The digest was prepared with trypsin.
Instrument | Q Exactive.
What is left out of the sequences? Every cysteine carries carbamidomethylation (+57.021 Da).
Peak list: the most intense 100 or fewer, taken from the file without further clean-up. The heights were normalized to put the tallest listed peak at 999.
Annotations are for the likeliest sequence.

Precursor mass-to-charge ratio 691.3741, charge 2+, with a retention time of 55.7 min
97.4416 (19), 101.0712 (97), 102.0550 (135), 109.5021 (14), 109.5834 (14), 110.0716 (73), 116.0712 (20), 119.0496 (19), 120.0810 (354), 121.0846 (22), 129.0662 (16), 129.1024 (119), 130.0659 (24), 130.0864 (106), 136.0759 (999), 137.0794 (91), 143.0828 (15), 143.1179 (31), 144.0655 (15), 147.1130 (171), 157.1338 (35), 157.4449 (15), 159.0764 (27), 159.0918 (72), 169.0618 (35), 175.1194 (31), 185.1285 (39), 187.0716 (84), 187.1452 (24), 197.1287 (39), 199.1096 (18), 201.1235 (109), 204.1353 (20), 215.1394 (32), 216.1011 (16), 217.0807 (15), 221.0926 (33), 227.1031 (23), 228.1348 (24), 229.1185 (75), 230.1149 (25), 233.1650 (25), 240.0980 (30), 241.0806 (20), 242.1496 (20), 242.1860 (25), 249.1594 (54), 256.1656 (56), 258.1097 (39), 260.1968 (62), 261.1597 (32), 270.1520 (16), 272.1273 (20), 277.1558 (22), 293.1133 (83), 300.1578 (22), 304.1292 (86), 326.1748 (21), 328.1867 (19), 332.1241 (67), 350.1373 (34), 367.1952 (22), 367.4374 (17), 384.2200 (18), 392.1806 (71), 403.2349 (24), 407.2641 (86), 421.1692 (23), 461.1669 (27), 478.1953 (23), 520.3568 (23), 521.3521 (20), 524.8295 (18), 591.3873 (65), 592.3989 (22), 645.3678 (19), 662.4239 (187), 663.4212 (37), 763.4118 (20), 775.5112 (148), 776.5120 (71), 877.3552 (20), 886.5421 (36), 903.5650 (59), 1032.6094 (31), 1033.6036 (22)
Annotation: 147.1130 y1, 260.1968 y2, 407.2641 y3, 591.3873 y5, 662.4239 y6, 775.5112 y7, 903.5650 y8, 1032.6094 y9, 187.0716 b2, 350.1373 b3, 129.1024 y1-H2O, 130.0864 y1-NH3, 242.1860 y2-H2O, 886.5421 y8-NH3, 169.0618 b2-H2O, 332.1241 b3-H2O, 461.1669 b4-H2O, 102.0550 a1, 159.0764 a2, 143.0828 int. AA, 157.1338 int. IA-CO, 185.1285 int. IA, 221.0926 int. GY, 230.1149 int. EQ-CO, 233.1650 int. IF-CO, 240.0980 int. EQ-H2O, 242.1496 int. QI, 256.1656 int. IAA, 258.1097 int. EQ, 261.1597 int. IF, 293.1133 int. YE, 403.2349 int. AAIF, 421.1692 int. YEQ, 478.1953 int. GYEQ, 101.0712 Imm-Q, 120.0810 Imm-F, 136.0759 Imm-Y, 121.0846 Imm-F M+1, 137.0794 Imm-Y M+1, 663.4212 y6 M+1, 776.5120 y7 M+1, 1033.6036 y9 M+1
Putative peptide: EGYEQIAAIFLK
Conf.: secure
Mods: none; Elemental formula: C65H100N14O19; Monoisotopic mass: 1380.7289 Da; Matched intensity: 74%; Backbone bonds with an ion: 9 of 11; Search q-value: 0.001; Residues whose order the peaks leave open: E1-G2, A8-I9